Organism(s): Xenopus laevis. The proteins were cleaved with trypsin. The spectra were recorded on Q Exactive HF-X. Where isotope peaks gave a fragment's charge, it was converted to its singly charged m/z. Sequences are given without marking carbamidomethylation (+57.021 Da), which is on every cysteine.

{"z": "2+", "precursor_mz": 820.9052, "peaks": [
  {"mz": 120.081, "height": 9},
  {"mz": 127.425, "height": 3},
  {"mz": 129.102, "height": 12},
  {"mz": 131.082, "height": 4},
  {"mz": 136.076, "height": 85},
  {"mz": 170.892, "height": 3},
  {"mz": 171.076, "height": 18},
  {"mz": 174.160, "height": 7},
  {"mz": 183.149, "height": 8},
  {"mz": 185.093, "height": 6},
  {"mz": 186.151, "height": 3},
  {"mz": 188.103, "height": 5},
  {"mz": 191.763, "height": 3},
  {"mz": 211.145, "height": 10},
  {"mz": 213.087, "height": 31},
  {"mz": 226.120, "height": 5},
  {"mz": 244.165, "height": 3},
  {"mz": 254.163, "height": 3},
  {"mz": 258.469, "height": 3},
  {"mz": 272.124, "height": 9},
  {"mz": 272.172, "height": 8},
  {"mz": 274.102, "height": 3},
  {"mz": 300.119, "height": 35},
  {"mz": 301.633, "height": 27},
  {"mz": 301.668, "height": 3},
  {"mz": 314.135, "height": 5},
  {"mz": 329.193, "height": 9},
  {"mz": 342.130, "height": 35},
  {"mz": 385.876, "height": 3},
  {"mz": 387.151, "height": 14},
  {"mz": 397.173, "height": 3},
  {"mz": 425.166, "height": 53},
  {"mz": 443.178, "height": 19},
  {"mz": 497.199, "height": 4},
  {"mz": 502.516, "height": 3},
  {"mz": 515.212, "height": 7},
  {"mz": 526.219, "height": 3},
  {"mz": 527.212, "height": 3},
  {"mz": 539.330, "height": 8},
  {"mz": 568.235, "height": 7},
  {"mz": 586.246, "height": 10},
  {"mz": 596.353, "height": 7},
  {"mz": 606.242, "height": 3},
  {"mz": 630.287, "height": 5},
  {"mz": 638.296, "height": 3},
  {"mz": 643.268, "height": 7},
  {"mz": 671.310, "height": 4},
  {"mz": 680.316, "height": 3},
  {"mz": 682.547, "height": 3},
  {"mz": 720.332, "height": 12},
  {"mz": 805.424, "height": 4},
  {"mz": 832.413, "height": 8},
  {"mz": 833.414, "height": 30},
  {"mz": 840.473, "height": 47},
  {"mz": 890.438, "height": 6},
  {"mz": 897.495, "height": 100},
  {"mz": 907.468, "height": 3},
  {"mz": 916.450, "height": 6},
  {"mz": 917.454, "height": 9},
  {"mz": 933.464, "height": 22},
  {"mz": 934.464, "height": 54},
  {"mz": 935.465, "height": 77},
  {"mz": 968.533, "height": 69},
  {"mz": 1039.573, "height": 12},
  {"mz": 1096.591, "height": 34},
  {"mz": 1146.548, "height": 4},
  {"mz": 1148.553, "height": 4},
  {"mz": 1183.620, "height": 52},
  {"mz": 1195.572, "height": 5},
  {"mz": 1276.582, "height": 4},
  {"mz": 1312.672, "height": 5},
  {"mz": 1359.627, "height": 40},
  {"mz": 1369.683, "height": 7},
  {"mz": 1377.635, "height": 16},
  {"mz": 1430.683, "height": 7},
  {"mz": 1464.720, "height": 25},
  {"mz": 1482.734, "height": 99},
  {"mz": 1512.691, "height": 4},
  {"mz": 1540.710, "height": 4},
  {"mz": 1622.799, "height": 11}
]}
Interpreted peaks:
m/z 120.081: imm F
m/z 131.082: a2+
m/z 226.120: int. AGP
m/z 254.163: y2-H2O+
m/z 272.124: b3+
m/z 272.172: y2+
m/z 274.102: int. GES
m/z 300.119: int. P[+15.9949]GE
m/z 329.193: y3+
m/z 387.151: int. P[+15.9949]GES
m/z 515.212: int. P[+15.9949]GESGA
m/z 527.212: b6-H2O+
m/z 539.330: y5+
m/z 596.353: y6+
m/z 840.473: y8+
m/z 897.495: y9+
m/z 968.533: y10+
m/z 1039.573: y11+
m/z 1096.591: y12+
m/z 1183.620: y13+
m/z 1312.672: y14+
m/z 1369.683: y15+
m/z 1464.720: y16-H2O+
m/z 1482.734: y16+
Assignment: GTP[+15.9949]GESGAAGPFGPLGPR
Chance of being right: 0.90
Alternatives: none in contention
Share of listed intensity explained: 44%
Bond coverage: 13 of 17
Observed mass: 1639.796 Da
Residues the ladder does not order: G1-T2, P11-F12, P14-L15, P17-R18